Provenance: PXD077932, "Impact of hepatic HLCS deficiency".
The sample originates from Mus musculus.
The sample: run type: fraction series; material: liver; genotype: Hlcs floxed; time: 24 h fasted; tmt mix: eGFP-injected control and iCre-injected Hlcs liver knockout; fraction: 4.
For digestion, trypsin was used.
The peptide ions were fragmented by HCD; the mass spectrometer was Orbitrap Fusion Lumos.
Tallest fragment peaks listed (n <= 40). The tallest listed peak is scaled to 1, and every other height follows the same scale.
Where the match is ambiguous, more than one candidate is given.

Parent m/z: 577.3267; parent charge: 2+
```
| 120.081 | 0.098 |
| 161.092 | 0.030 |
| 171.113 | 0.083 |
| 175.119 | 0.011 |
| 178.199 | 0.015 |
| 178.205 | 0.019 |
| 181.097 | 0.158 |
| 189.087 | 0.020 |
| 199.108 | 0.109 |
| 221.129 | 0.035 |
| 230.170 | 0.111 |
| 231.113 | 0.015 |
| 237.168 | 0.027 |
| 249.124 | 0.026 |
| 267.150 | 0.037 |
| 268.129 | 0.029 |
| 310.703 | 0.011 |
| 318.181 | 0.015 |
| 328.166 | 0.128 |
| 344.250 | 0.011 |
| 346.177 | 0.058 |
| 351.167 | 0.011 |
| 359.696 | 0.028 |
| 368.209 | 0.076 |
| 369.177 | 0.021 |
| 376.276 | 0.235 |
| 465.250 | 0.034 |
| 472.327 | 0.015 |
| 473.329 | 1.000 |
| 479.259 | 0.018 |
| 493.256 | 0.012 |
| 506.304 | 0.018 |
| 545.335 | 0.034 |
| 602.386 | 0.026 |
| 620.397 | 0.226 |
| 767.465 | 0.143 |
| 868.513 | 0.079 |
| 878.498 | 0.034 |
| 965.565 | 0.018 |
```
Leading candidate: TSPTFFPK(+229.16)
Confidence in the match: high, 99%
Modified residues: a TMT 6/10/11-plex tag on K8
Formula: C53[13C]4H85N10[15N]O14
Error: +0.6 ppm
Intensity explained: 86%
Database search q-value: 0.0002
From protein: Lysosomal alpha-glucosidase (Gaa, P70699)
Neutral mass: 1152.639 Da
Interpreted peaks: 376.276 -> y1 | 473.329 -> y2 | 620.397 -> y3 | 767.465 -> y4 | 868.513 -> y5 | 965.565 -> y6 | 189.087 -> b2 | 602.386 -> y3-H2O | 268.129 -> b3-H2O | 369.177 -> b4-H2O | 161.092 -> a2 | 171.113 -> int(PT-CO) | 181.097 -> int(PT-H2O) | 199.108 -> int(PT) | 221.129 -> int(TF-CO) | 231.113 -> int(TF-H2O) | 249.124 -> int(TF) | 328.166 -> int(PTF-H2O) | 346.177 -> int(PTF) | 120.081 -> imm F | 230.170 -> cleaved tag